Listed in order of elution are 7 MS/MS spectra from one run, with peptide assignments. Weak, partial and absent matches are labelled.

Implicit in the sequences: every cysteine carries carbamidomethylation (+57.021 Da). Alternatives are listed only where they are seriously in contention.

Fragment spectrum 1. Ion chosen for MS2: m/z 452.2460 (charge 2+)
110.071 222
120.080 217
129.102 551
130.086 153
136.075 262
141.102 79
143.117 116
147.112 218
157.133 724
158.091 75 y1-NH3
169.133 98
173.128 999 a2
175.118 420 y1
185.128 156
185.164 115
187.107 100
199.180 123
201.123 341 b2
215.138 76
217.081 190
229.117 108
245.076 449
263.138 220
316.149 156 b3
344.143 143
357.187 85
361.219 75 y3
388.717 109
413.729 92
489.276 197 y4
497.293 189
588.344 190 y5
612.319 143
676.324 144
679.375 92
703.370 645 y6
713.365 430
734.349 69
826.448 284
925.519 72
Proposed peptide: SLDVQVSR (85%); else another sequence or form (15%)
Mods: none
Error: -5.2 ppm
Neutral mass: 902.477 Da
Stretches of unproven order: S1-L2, V6-S7

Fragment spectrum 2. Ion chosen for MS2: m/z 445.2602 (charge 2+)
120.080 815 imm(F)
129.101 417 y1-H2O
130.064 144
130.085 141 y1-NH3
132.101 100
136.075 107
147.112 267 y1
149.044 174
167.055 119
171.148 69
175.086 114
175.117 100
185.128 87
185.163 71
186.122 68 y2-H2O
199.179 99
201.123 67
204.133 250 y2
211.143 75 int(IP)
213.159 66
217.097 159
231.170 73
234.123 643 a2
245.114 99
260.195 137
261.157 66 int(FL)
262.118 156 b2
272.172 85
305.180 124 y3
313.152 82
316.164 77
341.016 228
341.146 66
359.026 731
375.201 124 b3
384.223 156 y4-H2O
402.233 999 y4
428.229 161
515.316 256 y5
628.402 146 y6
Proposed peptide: NFLIPTGK (95%)
Mods: none
Error: -1.2 ppm
Neutral mass: 888.506 Da
Stretches of unproven order: N1-F2

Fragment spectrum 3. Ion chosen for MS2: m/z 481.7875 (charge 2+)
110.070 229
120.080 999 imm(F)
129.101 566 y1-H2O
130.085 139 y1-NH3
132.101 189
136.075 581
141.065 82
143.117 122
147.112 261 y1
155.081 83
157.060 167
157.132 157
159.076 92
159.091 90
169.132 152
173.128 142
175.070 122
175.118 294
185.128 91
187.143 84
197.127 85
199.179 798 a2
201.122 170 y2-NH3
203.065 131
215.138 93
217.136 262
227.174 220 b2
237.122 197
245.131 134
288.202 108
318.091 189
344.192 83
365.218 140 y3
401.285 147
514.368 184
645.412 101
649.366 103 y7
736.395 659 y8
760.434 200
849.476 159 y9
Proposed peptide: ILSGGGLFAK (90%)
Mods: none
Error: +0.8 ppm
Neutral mass: 961.560 Da
Stretches of unproven order: G4-L7, F8-A9

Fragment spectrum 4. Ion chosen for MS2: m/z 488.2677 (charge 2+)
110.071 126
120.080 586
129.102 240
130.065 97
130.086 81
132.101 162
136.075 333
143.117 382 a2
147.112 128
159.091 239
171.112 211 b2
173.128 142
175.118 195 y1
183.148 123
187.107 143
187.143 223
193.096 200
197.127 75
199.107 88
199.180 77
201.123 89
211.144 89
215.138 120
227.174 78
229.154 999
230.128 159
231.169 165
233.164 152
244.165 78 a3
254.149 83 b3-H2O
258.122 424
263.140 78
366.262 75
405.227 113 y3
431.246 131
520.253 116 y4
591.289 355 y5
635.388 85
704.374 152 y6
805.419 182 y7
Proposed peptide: GLTLADMVR (95%)
Mods: none
Error: -1.1 ppm
Neutral mass: 974.521 Da
Stretches of unproven order: G1-L2, M7-V8

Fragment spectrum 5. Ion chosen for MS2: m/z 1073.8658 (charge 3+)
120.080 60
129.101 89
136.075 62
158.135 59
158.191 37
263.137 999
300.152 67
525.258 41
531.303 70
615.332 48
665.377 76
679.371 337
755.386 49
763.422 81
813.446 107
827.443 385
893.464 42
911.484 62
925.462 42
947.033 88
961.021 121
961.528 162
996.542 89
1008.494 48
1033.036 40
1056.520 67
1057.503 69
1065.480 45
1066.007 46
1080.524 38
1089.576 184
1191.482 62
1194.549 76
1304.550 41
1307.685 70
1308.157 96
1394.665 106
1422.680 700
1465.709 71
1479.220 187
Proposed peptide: no reliable match
Neutral mass: 3218.576 Da

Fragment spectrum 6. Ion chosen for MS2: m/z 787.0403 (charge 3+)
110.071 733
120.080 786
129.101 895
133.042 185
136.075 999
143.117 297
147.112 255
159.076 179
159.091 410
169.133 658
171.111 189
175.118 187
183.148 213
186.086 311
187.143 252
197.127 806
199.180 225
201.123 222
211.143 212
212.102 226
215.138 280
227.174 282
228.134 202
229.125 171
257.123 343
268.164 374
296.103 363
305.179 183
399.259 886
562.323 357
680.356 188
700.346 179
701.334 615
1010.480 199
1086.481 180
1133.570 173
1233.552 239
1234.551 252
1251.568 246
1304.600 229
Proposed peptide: not identified
Neutral mass: 2358.099 Da

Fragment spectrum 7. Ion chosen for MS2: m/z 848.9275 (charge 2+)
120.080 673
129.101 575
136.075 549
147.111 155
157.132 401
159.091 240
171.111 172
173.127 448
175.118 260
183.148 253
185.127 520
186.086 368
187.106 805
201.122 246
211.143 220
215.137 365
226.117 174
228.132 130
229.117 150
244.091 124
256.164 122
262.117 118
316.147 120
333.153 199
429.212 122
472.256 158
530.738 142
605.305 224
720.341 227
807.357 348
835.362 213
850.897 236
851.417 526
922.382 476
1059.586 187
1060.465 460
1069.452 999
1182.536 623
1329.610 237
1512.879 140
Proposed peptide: no reliable match
Neutral mass: 1695.840 Da

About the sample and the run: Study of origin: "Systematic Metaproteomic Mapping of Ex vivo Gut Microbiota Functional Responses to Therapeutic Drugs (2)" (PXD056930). Sample details: organism: human gut metagenome; material: feces (ex vivo cultured gut microbiota). Enzyme: trypsin. Instrument: Orbitrap Exploris 480; fragmentation: HCD.